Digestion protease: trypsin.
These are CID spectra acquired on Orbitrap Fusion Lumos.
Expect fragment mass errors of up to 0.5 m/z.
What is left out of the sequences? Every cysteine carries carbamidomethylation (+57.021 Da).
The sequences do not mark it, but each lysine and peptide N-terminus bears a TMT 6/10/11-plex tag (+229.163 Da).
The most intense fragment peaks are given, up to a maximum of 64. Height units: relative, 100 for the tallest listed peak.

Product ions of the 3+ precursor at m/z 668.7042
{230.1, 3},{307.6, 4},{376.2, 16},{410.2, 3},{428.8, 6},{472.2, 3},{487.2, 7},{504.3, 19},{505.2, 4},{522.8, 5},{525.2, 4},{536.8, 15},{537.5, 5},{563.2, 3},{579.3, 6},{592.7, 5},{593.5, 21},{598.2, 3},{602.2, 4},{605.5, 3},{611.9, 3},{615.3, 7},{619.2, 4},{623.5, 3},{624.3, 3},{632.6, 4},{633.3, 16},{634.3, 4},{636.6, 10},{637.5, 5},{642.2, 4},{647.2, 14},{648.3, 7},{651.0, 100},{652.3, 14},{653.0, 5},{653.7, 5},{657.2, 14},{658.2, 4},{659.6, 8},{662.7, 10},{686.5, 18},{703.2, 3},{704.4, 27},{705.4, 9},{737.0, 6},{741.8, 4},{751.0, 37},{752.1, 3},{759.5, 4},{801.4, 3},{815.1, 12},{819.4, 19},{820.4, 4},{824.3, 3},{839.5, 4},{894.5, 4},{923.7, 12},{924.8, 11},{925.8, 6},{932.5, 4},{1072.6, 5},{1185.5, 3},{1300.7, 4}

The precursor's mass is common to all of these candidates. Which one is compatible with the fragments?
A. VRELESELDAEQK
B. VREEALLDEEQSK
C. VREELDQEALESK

A = VRELESELDAEQK. Series b and y, matched ions: 19 for A, 3 for B and 7 for C.

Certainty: 99%
Peak labels: b9^2+ at 651.0 | b11^2+ at 751.0 | y4 at 704.4 | b8^2+ at 593.5 | y2 at 504.3 | y5 at 819.4 | b10^2+ at 686.5 | y3 at 633.3 | y1 at 376.2 | b7^2+ at 536.8 | b12^2+ at 815.1 | parent-H2O^3+ at 662.7 | y4 isotope at 705.4 | y3-H2O at 615.3 | b5^2+ at 428.8 | b7 at 1072.6 | b3^2+ at 307.6 | b5-NH3 at 839.5 | y3 isotope at 634.3 | y6 at 932.5 | y5 isotope at 820.4 | y2 isotope at 505.2 | b9 at 1300.7 | b8 at 1185.5 | y5-H2O at 801.4 | b6^2+ at 472.2 | y5^2+ at 410.2